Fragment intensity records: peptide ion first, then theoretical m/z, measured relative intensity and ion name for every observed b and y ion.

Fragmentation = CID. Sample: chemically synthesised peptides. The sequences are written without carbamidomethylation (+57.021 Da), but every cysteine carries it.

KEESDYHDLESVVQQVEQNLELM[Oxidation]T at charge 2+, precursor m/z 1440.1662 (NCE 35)
(474.219;19) b4
(509.228;12) y4
(589.246;274) b5
(622.312;31) y5
(736.355;48) y6
(752.310;99) b6
(766.349;10) b13 2+
(830.378;18) b14 2+
(864.413;115) y7
(889.369;264) b7
(894.408;27) b15 2+
(993.456;125) y8
(1004.396;423) b8
(1008.463;21) b17 2+
(1064.515;48) y18 2+
(1072.493;95) b18 2+
(1092.524;100) y9
(1117.480;346) b9
(1129.514;123) b19 2+
(1186.056;448) b20 2+
(1203.560;76) y20 2+
(1220.583;130) y10
(1246.522;695) b10
(1250.577;923) b21 2+
(1307.119;1000) b22 2+
(1311.597;56) y22 2+
(1333.554;216) b11
(1348.641;781) y11
(1376.119;17) y23 2+
(1380.637;857) b23 2+
(1432.623;11) b12
(1447.710;12) y12
(1531.691;825) b13
(1546.778;18) y13
(1633.810;76) y14
(1659.750;392) b14
(1762.853;33) y15
(1787.808;286) b15
(1875.937;64) y16
(1886.877;474) b16
(1990.964;21) y17

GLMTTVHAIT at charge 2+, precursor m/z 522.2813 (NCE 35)
(171.113;16) b2
(233.150;16) y2
(302.153;27) b3
(304.187;8) y3
(321.184;1) y6 2+
(403.201;40) b4
(406.210;56) b8 2+
(437.229;130) y8 2+
(441.246;48) y4
(462.752;1000) b9 2+
(493.771;31) y9 2+
(504.249;176) b5
(540.314;67) y5
(603.317;24) b6
(641.362;59) y6
(740.376;24) b7
(742.409;122) y7
(811.413;136) b8
(873.450;63) y8
(924.497;580) b9

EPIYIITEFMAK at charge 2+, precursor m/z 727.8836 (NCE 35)
(218.150;15) y2
(227.103;3) b2
(340.187;6) b3
(349.190;38) y3
(363.678;3) y6 2+
(420.220;1) y7 2+
(476.762;4) y8 2+
(496.259;180) y4
(503.250;22) b4
(558.294;31) y9 2+
(614.836;49) y10 2+
(616.334;29) b5
(625.301;118) y5
(663.362;18) y11 2+
(830.466;5) b7
(839.433;1000) y7
(952.517;375) y8
(959.508;7) b8
(1106.577;10) b9
(1115.581;146) y9
(1228.665;24) y10
(1237.617;6) b10
(1308.654;9) b11
(1325.717;2) y11

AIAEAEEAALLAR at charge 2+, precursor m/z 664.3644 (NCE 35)
(246.156;486) y2
(256.166;94) b3
(359.240;930) y3
(385.208;192) b4
(436.745;1) y8 2+
(456.245;214) b5
(472.264;1000) y9 2+
(472.324;1000) y4
(536.785;27) y10 2+
(543.361;879) y5
(572.304;479) y11 2+
(585.288;311) b6
(614.398;601) y6
(628.846;28) y12 2+
(714.330;315) b7
(743.441;708) y7
(785.368;549) b8
(856.405;884) b9
(872.484;821) y8
(943.521;795) y9
(969.489;944) b10
(1072.563;302) y10
(1082.573;762) b11
(1143.600;547) y11
(1153.610;264) b12

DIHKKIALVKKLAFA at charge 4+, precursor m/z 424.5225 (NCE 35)
(208.127;1) b5 3+
(229.118;20) b2
(237.123;49) y2
(245.822;1) b6 3+
(259.506;4) y7 3+
(307.196;9) b8 3+
(308.160;3) y3
(311.687;57) b5 2+
(320.880;1) y9 3+
(339.221;27) y6 2+
(340.218;7) b9 3+
(358.574;3) y10 3+
(366.177;28) b3
(368.229;34) b6 2+
(382.917;10) b10 3+
(388.755;37) y7 2+
(401.273;48) y11 3+
(403.748;53) b7 2+
(443.971;90) y12 3+
(445.297;21) y8 2+
(460.290;397) b8 2+
(463.310;49) b12 3+
(480.816;32) y9 2+
(486.989;176) b13 3+
(489.657;749) y13 3+
(494.272;37) b4
(509.824;133) b9 2+
(536.012;1000) b14 3+
(537.358;141) y10 2+
(549.340;68) y5
(573.872;17) b10 2+
(601.405;38) y11 2+
(622.367;20) b5
(637.919;5) b11 2+
(665.453;10) y12 2+
(677.434;41) y6
(694.461;21) b12 2+
(729.980;14) b13 2+
(735.451;7) b6
(776.503;3) y7
(790.524;8) y14 2+
(803.514;1) b14 2+
(806.488;8) b7
(889.587;2) y8
(919.572;2) b8
(960.624;1) y9
(1018.641;2) b9